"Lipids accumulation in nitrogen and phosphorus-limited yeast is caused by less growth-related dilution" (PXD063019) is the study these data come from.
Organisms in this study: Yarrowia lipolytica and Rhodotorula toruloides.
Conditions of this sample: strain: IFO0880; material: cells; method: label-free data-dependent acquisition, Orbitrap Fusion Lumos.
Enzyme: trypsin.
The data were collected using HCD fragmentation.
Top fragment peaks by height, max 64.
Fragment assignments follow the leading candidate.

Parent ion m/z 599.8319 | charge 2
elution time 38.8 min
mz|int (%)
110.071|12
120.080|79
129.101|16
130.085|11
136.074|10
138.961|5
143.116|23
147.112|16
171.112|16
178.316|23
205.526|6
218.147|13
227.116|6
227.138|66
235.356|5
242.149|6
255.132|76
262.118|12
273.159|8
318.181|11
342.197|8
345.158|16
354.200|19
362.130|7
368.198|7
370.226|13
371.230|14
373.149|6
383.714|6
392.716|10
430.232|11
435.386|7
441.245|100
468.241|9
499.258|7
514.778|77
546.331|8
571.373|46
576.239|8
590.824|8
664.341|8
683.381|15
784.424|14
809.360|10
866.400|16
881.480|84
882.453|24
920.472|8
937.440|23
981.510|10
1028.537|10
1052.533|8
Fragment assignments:
m/z 147.11: y1+
m/z 218.15: y2+
m/z 546.33: y6+
m/z 683.38: y7+
m/z 342.20: y7++
m/z 784.42: y8+
m/z 392.72: y8++
m/z 881.48: y9+
m/z 441.25: y9++
m/z 1028.54: y10+
m/z 514.78: y10++
m/z 171.11: b2+
m/z 318.18: b3+
m/z 882.45: b9+
m/z 981.51: b10+
m/z 1052.53: b11+
m/z 129.10: y1-H2O+
m/z 130.09: y1-NH3+
m/z 371.23: y4-NH3+
m/z 383.71: y8-H2O++
m/z 143.12: a2+
m/z 590.82: parent-H2O++
m/z 242.15: internal AAV
m/z 110.07: imm H
m/z 120.08: imm F
Peptide candidates:
* GLFPTHSAAVAK (99%)
Modified residues: none
Chemical formula: C55H87N15O15
Calculated monoisotopic mass: 1197.6506 Da
Error: -1.1 ppm